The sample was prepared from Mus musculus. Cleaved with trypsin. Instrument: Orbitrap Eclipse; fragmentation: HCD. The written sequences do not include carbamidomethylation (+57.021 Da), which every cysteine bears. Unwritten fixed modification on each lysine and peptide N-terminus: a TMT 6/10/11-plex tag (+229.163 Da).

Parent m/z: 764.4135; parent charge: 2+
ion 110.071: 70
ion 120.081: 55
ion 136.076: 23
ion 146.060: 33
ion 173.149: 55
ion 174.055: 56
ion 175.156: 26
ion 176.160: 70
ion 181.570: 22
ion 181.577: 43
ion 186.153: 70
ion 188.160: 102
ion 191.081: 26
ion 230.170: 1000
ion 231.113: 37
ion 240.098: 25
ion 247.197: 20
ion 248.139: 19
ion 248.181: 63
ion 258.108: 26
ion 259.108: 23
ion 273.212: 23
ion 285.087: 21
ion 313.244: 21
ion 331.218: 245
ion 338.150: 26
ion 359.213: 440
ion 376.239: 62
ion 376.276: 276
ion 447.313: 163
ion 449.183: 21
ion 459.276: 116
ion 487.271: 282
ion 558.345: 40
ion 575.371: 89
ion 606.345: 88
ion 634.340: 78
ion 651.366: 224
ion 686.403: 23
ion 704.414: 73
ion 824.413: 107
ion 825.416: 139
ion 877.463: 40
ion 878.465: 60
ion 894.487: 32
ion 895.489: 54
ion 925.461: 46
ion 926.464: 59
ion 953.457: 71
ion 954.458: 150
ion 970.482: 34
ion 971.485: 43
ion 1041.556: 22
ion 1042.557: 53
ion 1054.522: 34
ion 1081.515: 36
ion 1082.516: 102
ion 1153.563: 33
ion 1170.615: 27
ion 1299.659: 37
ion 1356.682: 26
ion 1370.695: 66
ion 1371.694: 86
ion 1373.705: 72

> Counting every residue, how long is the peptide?
Residues: 8.

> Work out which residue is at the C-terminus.
Lysine, written K.

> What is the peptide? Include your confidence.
{"EQFW[+3.9949]EQAK": "probable"}

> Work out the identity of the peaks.
376.276 = y1, 447.313 = y2, 575.371 = y3, 704.414 = y4, 894.487 = y5, 1041.556 = y6, 359.213 = b1, 487.271 = b2, 634.340 = b3, 824.413 = b4, 953.457 = b5, 1081.515 = b6, 558.345 = y3-NH3, 686.403 = y4-H2O, 877.463 = y5-NH3, 331.218 = a1, 459.276 = a2, 606.345 = a3, 925.461 = a5, 240.098 = int. EQ-H2O, 258.108 = int. EQ, 338.150 = int. FW[+3.9949], 120.081 = F immonium, 230.170 = intact tag

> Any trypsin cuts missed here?
No, none.

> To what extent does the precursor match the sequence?
Calculated m/z: 764.4140; error: -0.7 ppm.

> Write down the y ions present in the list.
y1, y2, y3, y4, y5 and y6.

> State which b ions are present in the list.
b1, b2, b3, b4, b5 and b6.